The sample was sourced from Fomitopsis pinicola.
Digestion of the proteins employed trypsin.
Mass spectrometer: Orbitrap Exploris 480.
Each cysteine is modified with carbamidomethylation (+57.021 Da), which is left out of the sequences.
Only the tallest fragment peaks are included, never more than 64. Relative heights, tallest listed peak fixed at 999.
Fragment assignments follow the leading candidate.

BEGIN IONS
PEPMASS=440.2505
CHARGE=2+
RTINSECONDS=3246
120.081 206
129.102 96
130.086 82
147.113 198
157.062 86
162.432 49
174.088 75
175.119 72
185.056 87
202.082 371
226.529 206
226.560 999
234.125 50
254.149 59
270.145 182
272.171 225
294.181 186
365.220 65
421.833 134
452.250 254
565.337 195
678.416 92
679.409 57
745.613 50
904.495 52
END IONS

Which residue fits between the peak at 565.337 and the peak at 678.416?
The separation is 113.079, consistent with leucine or isoleucine (L/I) at residue mass 113.084.

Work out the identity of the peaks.
147.113 y1 +K, 294.181 y2 +F, 365.220 y3 +A, 452.250 y4 +S, 565.337 y5 +L, 678.416 y6 +I, 202.082 b2 +SN, 129.102 y1-H2O, 130.086 y1-NH3, 185.056 b2-NH3, 174.088 a2, 120.081 immonium F

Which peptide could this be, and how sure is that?
SNILSAFK
Probability correct: 99%

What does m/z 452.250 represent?
Peak at m/z 452.250, assigned y4: the last 4 residues (SAFK), charge 1+.

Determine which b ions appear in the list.
b2.

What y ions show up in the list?
y1, y2, y3, y4, y5 and y6.